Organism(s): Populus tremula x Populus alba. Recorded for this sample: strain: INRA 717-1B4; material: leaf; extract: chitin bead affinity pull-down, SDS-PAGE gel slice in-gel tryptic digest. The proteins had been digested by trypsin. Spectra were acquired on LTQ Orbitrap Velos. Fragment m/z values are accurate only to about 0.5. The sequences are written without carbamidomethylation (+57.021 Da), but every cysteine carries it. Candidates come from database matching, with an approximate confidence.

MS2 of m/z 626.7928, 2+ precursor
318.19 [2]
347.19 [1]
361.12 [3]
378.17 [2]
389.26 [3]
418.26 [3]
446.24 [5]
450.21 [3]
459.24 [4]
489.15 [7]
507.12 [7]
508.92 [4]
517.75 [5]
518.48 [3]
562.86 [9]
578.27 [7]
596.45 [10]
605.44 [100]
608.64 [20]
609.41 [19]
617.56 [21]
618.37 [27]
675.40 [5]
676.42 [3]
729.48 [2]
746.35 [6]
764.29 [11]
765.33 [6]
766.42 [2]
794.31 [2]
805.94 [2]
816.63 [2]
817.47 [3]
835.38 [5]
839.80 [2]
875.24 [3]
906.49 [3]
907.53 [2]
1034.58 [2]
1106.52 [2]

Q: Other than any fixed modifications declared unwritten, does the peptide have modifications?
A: No.

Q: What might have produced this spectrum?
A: AFQAAWAEACK, probability 99%

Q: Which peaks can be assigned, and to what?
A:
mz,ion
617.56,precursor-H2O^2
764.29,y(6)
578.27,y(5)
507.12,y(4)
765.33,y(6) iso1
835.38,y(7)
517.75,y(9)^2
675.40,b(6)
875.24,b(8)
906.49,y(8)
361.12,y(3)-NH3
676.42,b(6) iso1
817.47,y(7)-H2O
907.53,y(8) iso1
1106.52,b(10)
378.17,y(3)
347.19,b(3)